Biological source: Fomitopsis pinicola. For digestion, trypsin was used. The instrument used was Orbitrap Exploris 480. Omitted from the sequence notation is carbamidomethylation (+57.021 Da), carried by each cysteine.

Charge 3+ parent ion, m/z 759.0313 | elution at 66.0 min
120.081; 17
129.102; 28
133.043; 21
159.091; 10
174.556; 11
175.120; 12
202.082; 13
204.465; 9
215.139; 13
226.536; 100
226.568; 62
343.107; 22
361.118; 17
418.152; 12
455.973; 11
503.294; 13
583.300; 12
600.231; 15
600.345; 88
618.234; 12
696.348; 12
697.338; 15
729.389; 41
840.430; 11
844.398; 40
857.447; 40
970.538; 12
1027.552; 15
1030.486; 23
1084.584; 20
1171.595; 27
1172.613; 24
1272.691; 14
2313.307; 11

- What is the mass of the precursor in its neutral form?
  Evaluating 3 × (m/z − 1.00728) gives 2274.072 Da.

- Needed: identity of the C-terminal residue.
  Arginine, symbol R.

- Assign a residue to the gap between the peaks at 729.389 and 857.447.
  Difference 128.058, in line with glutamine (Q) (residue mass 128.059).

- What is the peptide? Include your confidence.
  EACWAISNATSGGLQEPSQIR (confidence 99%)

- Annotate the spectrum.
  m/z 133.043: imm C(cam)
m/z 159.091: imm W
m/z 175.120: y1
m/z 202.082: int SN
m/z 343.107: b3-H2O
m/z 361.118: b3
m/z 418.152: int ACW
m/z 503.294: y4
m/z 600.345: y5
m/z 618.234: b5
m/z 729.389: y6
m/z 857.447: y7
m/z 970.538: y8
m/z 1027.552: y9
m/z 1084.584: y10

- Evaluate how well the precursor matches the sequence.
  Computed m/z 759.0306, giving +1.0 ppm error.